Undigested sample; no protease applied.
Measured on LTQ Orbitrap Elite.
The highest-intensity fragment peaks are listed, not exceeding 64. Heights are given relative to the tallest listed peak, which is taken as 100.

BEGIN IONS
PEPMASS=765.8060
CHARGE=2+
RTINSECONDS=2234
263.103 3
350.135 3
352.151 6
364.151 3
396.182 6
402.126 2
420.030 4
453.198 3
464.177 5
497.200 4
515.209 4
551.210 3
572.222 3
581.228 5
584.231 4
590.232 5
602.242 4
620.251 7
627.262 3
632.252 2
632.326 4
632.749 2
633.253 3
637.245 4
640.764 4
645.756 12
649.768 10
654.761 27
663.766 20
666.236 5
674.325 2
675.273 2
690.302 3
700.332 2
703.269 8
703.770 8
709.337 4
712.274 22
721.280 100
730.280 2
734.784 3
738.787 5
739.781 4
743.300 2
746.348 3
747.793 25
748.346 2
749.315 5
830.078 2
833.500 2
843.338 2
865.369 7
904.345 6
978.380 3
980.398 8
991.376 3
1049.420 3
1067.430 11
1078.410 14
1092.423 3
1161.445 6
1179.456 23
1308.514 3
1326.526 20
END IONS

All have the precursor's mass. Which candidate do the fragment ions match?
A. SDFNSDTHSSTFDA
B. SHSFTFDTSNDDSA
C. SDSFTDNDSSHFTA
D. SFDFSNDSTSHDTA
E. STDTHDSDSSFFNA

Answer A: SDFNSDTHSSTFDA. Matched ions (b and y): 18 for A, 2 for B, 2 for C, 4 for D and 1 for E.

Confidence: very strong, 99%
Marked peaks:
mz,ion
263.10,internal-DF
350.14,b3
352.15,y3
364.15,internal-TFD
453.20,y4
464.18,b4
551.21,b5
581.23,b11-H2O++
590.23,b11++
627.26,y6
654.76,b12-H2O++
663.77,b12++
666.24,b6
712.27,b13-H2O++
721.28,b13++
865.37,y8
904.35,b8
980.40,y9
991.38,b9
1049.42,y10-H2O
1067.43,y10
1078.41,b10
1161.45,b11-H2O
1179.46,b11
1308.51,b12-H2O
1326.53,b12